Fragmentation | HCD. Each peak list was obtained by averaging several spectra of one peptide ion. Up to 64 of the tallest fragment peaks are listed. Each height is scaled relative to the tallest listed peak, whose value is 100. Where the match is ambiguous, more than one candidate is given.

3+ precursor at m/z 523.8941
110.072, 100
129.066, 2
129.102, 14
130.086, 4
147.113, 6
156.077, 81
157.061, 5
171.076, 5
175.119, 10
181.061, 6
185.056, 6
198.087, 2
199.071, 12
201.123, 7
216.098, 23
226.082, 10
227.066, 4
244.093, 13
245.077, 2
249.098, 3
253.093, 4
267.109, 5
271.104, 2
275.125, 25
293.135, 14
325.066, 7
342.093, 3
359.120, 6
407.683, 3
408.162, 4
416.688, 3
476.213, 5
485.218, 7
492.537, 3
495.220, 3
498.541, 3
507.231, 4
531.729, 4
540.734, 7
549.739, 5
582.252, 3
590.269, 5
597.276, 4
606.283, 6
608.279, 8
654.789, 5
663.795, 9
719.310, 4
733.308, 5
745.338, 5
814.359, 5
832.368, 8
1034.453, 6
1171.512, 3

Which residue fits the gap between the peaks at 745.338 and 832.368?
Here the gap is 87.030, a match for serine (S) with its residue mass of 87.032.

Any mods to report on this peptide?
No, none.

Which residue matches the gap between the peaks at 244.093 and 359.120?
They sit 115.027 apart, and that matches aspartate (D) (residue mass 115.027).

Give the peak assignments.
156.077  y1 +H
293.135  y2 +H
408.162  y3 +D
507.231  y4 +V
608.279  y5 +T
745.338  y6 +H
832.368  y7 +S
416.688  y7^2+
485.218  y8^2+ +H
549.739  y9^2+ +E
606.283  y10^2+ +I
663.795  y11^2+ +D
244.093  b2 +NE
359.120  b3 +D
275.125  y2-H2O
590.269  y5-H2O
814.359  y7-H2O
407.683  y7-H2O^2+
476.213  y8-H2O^2+
540.734  y9-H2O^2+
597.276  y10-H2O^2+
654.789  y11-H2O^2+
719.310  y12-H2O^2+
226.082  b2-H2O
227.066  b2-NH3
342.093  b3-NH3
216.098  a2
201.123  TV internal
245.077  ED internal
249.098  EH-H2O internal
253.093  DH internal
267.109  EH internal
495.220  DIEH internal
110.072  imm H

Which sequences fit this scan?
  NEDIEHSHTVDHH: firm

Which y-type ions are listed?
y1, y2, y3, y4, y5, y6, y7, y8, y9, y10 and y11.

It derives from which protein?
Multidrug efflux pump subunit AcrB (acrB, P31224), residues 1037 to 1049.